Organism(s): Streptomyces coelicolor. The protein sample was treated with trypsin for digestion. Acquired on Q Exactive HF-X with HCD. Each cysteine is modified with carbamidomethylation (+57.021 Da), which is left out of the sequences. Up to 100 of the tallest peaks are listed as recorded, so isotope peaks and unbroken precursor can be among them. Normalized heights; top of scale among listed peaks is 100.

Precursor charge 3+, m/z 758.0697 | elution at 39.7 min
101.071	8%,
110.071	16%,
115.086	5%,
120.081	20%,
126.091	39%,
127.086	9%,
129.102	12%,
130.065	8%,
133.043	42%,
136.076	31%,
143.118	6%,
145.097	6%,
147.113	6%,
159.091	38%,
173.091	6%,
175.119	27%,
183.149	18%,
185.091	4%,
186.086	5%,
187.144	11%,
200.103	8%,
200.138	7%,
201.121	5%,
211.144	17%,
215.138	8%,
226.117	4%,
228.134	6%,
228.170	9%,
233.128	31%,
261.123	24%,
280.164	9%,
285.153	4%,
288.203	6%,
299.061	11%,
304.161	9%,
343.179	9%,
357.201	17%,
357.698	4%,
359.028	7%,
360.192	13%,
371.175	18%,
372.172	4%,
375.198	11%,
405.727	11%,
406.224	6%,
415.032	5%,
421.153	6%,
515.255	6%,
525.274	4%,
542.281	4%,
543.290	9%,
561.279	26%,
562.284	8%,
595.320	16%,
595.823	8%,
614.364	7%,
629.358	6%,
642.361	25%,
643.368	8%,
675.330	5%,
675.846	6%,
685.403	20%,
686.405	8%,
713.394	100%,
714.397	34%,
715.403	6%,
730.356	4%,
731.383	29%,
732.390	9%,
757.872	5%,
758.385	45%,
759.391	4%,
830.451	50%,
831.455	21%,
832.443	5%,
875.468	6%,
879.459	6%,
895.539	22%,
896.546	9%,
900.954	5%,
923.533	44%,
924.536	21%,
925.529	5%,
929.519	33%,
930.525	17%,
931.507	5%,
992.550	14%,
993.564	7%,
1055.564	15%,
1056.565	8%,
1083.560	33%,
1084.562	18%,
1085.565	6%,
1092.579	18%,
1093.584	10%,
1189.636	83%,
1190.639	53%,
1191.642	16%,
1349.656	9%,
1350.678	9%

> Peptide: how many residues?
It contains 19 residues.

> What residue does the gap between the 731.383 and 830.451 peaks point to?
The spacing comes out at 99.068. That corresponds to valine (V), residue mass 99.068.

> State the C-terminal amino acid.
R, arginine.

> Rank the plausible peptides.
{"REGVTVAPLCPYVVK(+42.01)WAER": "very high"}

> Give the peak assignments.
126.091: immonium K(ac)-NH3
133.043: immonium C(cam)
136.076: immonium Y
143.118: immonium K(ac)
159.091: immonium W
175.119: y1
183.149: int PL-CO
201.121: int VT
211.144: int PL
233.128: int PY-CO
261.123: int PY
304.161: y2
357.201: b7²⁺
360.192: int PYV
371.175: int PLC
375.198: y3
405.727: b8²⁺
421.153: int CPY
525.274: b5-H2O
542.281: b10²⁺
543.290: b5
561.279: y4
562.284: y4 13C
595.320: y9²⁺
595.823: y9²⁺ 13C
614.364: a6
642.361: b6
643.368: b6 13C
675.330: y10²⁺
685.403: a7
686.405: a7 13C
713.394: b7
714.397: b7 13C
715.403: b7 13C2
730.356: int PLCPYV
731.383: y5
732.390: y5 13C
830.451: y6
831.455: y6 13C
895.539: a9
896.546: a9 13C
923.533: b9
924.536: b9 13C
929.519: y7
930.525: y7 13C
1055.564: a10
1056.565: a10 13C
1083.560: b10
1084.562: b10 13C
1085.565: b10 13C2
1092.579: y8
1093.584: y8 13C
1189.636: y9
1190.639: y9 13C
1191.642: y9 13C2
1349.656: y10